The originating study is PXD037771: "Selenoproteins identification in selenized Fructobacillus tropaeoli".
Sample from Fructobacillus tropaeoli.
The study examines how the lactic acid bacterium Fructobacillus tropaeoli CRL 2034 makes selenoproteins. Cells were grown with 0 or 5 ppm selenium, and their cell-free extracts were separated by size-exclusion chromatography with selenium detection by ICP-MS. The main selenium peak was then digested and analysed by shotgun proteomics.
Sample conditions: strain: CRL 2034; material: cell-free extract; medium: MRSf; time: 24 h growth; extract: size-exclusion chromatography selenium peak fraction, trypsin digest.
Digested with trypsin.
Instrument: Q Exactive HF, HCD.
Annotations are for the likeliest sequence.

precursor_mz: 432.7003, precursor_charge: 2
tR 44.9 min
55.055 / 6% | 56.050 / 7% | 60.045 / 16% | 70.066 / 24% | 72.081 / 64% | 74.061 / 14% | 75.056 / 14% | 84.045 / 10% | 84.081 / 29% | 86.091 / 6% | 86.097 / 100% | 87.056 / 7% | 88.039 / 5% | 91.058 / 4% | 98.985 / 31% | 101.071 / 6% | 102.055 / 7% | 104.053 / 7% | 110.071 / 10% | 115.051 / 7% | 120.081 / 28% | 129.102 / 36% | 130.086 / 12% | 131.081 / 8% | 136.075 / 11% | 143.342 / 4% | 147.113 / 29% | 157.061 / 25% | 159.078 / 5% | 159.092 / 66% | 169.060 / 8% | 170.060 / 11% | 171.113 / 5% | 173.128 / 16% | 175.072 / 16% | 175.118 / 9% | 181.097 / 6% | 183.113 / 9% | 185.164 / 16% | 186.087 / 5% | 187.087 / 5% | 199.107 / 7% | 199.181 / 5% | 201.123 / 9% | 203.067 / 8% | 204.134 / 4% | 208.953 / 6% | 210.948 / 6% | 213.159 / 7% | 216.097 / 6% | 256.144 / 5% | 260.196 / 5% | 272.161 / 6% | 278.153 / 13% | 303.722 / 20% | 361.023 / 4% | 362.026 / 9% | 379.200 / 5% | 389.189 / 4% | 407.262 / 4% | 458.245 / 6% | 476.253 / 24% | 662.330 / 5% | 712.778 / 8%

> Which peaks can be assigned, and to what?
[(60.05, "a1"), (70.07, "Imm-P"), (74.06, "Imm-T"), (84.08, "Imm-K-NH3"), (88.04, "Imm-D"), (104.05, "Imm-M"), (129.10, "y1-H2O"), (130.09, "y1-NH3"), (147.11, "y1"), (159.09, "Imm-W"), (175.07, "a2"), (203.07, "b2"), (278.15, "y2"), (379.20, "y3"), (458.25, "y4-H2O"), (476.25, "y4"), (662.33, "y5")]

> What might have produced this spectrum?
SDWPTMK (99%)

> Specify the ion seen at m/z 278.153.
The signal at m/z 278.153 corresponds to y2, namely the last 2 residues (MK), charge 1+.